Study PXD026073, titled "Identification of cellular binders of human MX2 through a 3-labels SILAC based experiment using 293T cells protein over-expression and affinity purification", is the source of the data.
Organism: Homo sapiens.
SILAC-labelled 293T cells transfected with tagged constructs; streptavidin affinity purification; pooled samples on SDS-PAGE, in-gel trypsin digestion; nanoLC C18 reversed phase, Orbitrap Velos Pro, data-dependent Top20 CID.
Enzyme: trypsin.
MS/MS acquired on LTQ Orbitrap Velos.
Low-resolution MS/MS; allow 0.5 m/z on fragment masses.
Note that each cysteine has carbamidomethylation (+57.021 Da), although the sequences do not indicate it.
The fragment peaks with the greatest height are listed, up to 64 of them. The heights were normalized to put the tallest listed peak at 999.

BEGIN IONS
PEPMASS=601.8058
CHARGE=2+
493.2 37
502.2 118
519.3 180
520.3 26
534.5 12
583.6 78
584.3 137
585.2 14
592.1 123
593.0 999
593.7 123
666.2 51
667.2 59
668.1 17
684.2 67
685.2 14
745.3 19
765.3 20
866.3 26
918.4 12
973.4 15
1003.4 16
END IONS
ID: QAHTMDPQLR[Label:13C(6)]
Confidence: 85%
Mods: a heavy SILAC label on R10
Theoretical neutral mass: 1201.5969 Da
Mass error: +0.1 ppm
Explained intensity: 80%
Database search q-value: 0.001
Protein's organism: Homo sapiens
Order taken from the database: Q1-H3, M5-D6, P7-R10
Fragment matches: {"y8-H2O++": 493.2, "y4-NH3 or y8++": 502.2, "y4": 519.3, "y4 isotope": 520.3, "parent-H2O++": 593.0, "parent-NH3++": 593.7, "b6-H2O": 666.2, "b6-NH3": 667.2, "b6-NH3 isotope": 668.1, "b6": 684.2, "b6 isotope": 685.2, "y6": 765.3, "y7": 866.3}